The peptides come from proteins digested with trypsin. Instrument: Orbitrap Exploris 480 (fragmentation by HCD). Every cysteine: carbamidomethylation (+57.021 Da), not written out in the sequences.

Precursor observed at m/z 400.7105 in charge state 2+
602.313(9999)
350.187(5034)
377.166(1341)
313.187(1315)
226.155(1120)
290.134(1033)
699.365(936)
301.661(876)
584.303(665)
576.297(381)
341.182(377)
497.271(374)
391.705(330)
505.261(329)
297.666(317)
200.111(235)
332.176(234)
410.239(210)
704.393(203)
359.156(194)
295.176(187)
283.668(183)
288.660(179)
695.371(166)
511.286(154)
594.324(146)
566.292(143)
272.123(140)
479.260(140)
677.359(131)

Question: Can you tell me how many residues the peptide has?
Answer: Residues: 8.

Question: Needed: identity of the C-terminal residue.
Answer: Serine (S)

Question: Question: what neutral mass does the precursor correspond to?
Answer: 799.406 Da, found by subtracting 1.00728 from the m/z and multiplying the difference by 2.

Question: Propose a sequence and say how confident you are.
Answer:
  TPPKSPSS (confidence 99%)

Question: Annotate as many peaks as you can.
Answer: {"int(PK)": 226.16, "y3-H2O+": 272.12, "y3+": 290.13, "int(PKS-H2O)": 295.18, "y6++": 301.66, "int(PKS)": 313.19, "y7-H2O++": 341.18, "y7++": 350.19, "y4-H2O+": 359.16, "y4+": 377.17, "p-H2O++": 391.71, "int(PPKS)": 410.24, "int(PKSPS)": 497.27, "y5+": 505.26, "b5+": 511.29, "y6-H2O+": 584.30, "int(PPKSPS)": 594.32, "y6+": 602.31, "b7-H2O+": 677.36, "b7+": 695.37, "y7+": 699.37}

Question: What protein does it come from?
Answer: Microtubule-associated protein tau (MAPT, P10636), residues 548 to 555.

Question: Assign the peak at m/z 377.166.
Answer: m/z 377.166 corresponds to y4+, i.e. the last 4 residues (SPSS), charge 1+.